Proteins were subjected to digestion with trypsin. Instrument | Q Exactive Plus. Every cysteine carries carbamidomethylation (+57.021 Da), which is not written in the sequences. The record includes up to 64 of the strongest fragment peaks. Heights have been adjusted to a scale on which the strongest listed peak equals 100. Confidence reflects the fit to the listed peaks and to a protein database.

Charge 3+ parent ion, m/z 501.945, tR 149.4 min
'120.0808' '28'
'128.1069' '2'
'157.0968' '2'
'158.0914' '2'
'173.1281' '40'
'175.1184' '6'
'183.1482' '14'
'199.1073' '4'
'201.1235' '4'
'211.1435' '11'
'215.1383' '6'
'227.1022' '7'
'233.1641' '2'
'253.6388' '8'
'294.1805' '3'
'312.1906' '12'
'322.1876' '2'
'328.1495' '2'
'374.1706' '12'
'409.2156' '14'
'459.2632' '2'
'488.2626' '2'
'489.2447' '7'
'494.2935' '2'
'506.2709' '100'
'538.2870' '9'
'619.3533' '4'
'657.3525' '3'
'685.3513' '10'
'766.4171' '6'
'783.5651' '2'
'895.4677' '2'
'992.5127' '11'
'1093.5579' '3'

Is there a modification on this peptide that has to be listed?
Nope.

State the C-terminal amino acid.
Arginine, i.e. R.

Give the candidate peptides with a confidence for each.
SLPITPEFIPSFR
Assignment confidence: secure, 99%

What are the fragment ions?
y1 +R 175.12
y2 +F 322.19
y3 +S 409.22
y4 +P 506.27
y4²⁺ 253.64
y5 +I 619.35
y6 +F 766.42
y7 +E 895.47
y8 +P 992.51
y9 +T 1093.56
b2 +SL 201.12
y1-NH3 158.09
y4-H2O 488.26
y4-NH3 489.24
y9-H2O²⁺ 538.29
b5-H2O 494.29
a2 173.13
int. LP-CO 183.15
int. TP 199.11
int. LP 211.14
int. IT 215.14
int. PE 227.10
int. PIT-H2O 294.18
int. PIT 312.19
int. TPE 328.15
int. PEF 374.17
int. PITPEF 685.35
immonium F 120.08

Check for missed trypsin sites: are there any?
Count: 0.

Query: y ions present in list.
y1, y2, y3, y4, y5, y6, y7, y8 and y9.